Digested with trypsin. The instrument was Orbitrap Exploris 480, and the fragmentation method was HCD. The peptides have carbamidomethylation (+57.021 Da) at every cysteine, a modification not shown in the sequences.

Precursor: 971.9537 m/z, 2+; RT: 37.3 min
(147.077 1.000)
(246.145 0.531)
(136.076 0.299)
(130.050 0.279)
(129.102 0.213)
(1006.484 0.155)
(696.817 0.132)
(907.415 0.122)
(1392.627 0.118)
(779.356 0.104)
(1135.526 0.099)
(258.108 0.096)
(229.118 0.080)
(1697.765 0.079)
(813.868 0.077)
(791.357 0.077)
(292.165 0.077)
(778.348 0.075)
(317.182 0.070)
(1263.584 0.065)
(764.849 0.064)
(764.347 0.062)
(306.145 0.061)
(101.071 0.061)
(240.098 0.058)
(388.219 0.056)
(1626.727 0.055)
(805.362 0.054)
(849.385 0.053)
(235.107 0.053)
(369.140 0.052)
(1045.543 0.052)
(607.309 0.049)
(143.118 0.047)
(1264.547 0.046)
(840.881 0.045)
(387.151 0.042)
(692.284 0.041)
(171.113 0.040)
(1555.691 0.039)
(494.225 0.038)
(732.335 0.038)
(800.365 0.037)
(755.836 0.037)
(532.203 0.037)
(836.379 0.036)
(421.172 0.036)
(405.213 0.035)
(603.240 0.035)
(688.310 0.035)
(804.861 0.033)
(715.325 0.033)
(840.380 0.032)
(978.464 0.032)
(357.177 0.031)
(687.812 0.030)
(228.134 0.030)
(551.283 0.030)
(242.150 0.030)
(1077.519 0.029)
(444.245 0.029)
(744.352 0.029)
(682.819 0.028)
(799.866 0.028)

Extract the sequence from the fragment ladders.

Given a precursor m/z of 971.9537 and a charge of 2+, the neutral mass equals 1941.893 Da.

The y series is read from the C-terminus and starts from water plus a proton (19.018):
y1 147.077: +128.059 = Q
y2 246.145: +99.068 = V
y3 317.182: +71.037 = A
y4 388.219: +71.037 = A
y5 551.283: +163.064 = Y
Going from the last y ion to the whole peptide (MH+): 1391.62 = residues left unassigned

b ladder, read from the N-terminal end, beginning with a proton (1.007):
b2 292.165: +291.158 = tentatively K + Y, order unknown
b4 494.225: +202.060 = tentatively A + M, or D + S, order unknown
b5 607.309: +113.084 = L/I
b7 779.356: +172.047 = tentatively D + G, order unknown
b8 836.379: +57.023 = G
b9 907.415: +71.036 = A
b10 1006.484: +99.069 = V
b11 1135.526: +129.042 = E
b12 1263.584: +128.058 = Q
b13 1392.627: +129.043 = E
b14 1555.691: +163.064 = Y
b15 1626.727: +71.036 = A
b16 1697.765: +71.038 = A
End of the b ladder to MH+ - H2O: 227.12 = tentatively A + R, or L/I + N, or Q + V, order unknown

Partial sequence: <gap 291.158><gap 202.060>L<gap 172.047>GAVEQEYAAVQ. Each L may be isoleucine.

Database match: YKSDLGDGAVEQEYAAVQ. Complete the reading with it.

The gap of 291.158 is YK, calculated 291.158.
The gap of 202.060 is SD, calculated 202.059.
The gap of 172.047 is GD, calculated 172.048.
Calculated mass 1941.896 Da; observed 1941.893 Da.

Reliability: 98%
Peak identities:
mz,ion
101.07,imm Q
130.05,y1-NH3
136.08,imm Y
143.12,int(LG-CO)
147.08,y1
171.11,int(LG)
228.13,y2-H2O
229.12,y2-NH3
235.11,int(YA)
240.10,int(EQ-H2O)
242.15,int(AAV)
246.15,y2
258.11,int(EQ)
292.17,b2
306.15,int(YAA)
317.18,y3
357.18,int(VEQ)
369.14,int(EQE-H2O)
387.15,int(EQE)
388.22,y4
405.21,int(YAAV)
421.17,int(QEY)
444.25,int(KSDL)
494.23,b4
551.28,y5
607.31,b5
687.81,b13-H2O²⁺
688.31,b13-NH3²⁺
696.82,b13²⁺
778.35,b14²⁺
779.36,b7
791.36,y7-NH3
804.86,b15-H2O²⁺
805.36,b15-H2O²⁺ 13C
813.87,b15²⁺
836.38,b8
840.38,b16-H2O²⁺
840.88,b16-NH3²⁺
849.39,b16²⁺
907.42,b9
1006.48,b10
1135.53,b11
1263.58,b12
1392.63,b13
1555.69,b14
1626.73,b15
1697.77,b16